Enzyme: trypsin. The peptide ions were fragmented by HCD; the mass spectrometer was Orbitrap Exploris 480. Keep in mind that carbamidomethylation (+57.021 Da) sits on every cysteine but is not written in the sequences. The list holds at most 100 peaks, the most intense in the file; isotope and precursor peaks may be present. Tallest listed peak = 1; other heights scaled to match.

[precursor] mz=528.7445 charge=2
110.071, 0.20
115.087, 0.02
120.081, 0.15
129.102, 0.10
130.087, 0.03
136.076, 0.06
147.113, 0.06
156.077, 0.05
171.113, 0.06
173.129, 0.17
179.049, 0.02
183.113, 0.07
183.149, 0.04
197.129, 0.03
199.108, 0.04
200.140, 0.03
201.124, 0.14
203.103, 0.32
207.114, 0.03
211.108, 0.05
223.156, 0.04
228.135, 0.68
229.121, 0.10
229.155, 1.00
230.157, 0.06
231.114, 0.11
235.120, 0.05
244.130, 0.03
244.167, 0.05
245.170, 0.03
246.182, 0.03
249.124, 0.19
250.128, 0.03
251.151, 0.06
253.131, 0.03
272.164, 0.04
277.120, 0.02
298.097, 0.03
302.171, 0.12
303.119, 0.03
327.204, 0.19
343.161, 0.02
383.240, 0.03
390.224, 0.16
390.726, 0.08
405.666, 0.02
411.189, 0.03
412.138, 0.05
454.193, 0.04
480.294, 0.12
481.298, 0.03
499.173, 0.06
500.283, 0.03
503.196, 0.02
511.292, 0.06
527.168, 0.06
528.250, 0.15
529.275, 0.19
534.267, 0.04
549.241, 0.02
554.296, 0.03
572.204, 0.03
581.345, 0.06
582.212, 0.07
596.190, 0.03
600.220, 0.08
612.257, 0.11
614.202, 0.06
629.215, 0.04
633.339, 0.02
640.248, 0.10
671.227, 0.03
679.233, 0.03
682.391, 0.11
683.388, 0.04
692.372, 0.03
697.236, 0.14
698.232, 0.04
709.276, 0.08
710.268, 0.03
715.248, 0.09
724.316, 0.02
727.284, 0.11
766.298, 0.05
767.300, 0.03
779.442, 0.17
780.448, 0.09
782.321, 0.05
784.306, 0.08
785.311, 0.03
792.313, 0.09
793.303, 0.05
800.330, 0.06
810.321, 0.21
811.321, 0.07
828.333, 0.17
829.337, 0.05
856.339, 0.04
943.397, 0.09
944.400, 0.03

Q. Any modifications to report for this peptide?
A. No modifications to list.

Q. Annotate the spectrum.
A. 229.155 [y2 +PL]; 554.296 [y5 +HST]; 943.397 [y8 +DNC]; 229.121 [b2 +LD]; 343.161 [b3 +N]; 503.196 [b4 +C]; 640.248 [b5 +H]; 727.284 [b6 +S]; 828.333 [b7 +T]; 211.108 [b2-H2O]; 709.276 [b6-H2O]; 810.321 [b7-H2O]; 405.666 [b7-H2O²⁺]; 454.193 [b8-H2O²⁺]; 201.124 [a2]; 612.257 [a5]; 412.138 [int. NCH]; 499.173 [int. NCHS]; 527.168 [int. DNCH]; 110.071 [immonium H]; 230.157 [y2+i]; 811.321 [b7-H2O+i]; 829.337 [b7+i]; 944.400 [y8+i]

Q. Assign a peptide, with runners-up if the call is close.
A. LDNCHSTPL
Estimated confidence: 0.99

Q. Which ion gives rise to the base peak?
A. The peak at m/z 229.155 is y2: the last 2 residues (PL), charge 1+.

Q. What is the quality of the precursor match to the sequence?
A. That is an error of +3.6 ppm, since the calculated m/z is 528.7426.

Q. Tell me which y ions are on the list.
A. y2, y5 and y8.